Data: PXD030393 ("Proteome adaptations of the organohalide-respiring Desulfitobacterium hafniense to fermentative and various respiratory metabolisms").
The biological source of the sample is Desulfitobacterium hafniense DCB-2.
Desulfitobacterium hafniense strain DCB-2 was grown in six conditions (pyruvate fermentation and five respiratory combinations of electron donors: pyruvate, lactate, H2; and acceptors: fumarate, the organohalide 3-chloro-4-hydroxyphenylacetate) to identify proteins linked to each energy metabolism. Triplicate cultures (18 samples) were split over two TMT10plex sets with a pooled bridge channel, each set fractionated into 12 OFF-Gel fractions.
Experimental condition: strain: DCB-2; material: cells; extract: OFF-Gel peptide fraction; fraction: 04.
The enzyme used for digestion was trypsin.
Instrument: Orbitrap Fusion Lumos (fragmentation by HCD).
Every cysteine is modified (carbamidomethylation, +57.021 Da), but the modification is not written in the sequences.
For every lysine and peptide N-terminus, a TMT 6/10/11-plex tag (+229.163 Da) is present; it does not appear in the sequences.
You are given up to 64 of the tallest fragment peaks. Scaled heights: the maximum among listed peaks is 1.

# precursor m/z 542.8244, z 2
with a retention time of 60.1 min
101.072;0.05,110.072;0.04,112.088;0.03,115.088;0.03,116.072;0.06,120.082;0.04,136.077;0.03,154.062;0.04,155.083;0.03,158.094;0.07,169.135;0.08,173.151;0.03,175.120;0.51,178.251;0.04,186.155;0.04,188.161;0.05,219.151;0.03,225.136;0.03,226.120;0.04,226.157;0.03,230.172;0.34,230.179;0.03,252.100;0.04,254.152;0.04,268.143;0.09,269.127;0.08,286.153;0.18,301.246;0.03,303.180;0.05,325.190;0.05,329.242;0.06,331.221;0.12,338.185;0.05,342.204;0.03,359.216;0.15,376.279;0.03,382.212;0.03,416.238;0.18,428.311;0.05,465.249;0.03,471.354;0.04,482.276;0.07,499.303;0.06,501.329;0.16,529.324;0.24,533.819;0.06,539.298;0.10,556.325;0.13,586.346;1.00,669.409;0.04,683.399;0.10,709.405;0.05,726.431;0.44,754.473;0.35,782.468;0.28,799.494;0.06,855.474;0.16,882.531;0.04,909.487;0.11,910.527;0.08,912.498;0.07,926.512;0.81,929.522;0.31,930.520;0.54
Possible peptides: {"EGLGPVQR": 0.99}
Mods: only the fixed ones; Molecular formula: C44[13C]4H82N13[15N]O14; Monoisotopic mass: 1083.6239 Da; Intensity explained: 61%; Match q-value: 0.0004; Protein match: Glycolate oxidase iron-sulfur subunit (Dhaf_4517, B8FWM0); Species: Desulfitobacterium hafniense; Observed mass: 1083.634 Da; Stretches of unproven order: none
Assignments: 586.35 = b4, 175.12 = y1, 726.43 = y7, 754.47 = a6, 230.17 = tag ion, 782.47 = b6, 529.32 = b3, 416.24 = b2, 286.15 = y2-NH3, 501.33 = a3, 359.22 = b1, 556.33 = y5, 331.22 = a1, 683.40 = b5, 539.30 = y5-NH3, 910.53 = b7, 158.09 = y1-NH3, 482.28 = y4-NH3, 499.30 = y4, 533.82 = p-H2O++, 101.07 = immonium Q, 709.41 = y7-NH3, 303.18 = y2, 325.19 = internal-PVQ, 669.41 = y6, 882.53 = a7, 254.15 = internal-GPV, 155.08 = internal-GP, 382.21 = internal-GPVQ, 112.09 = immonium R-NH3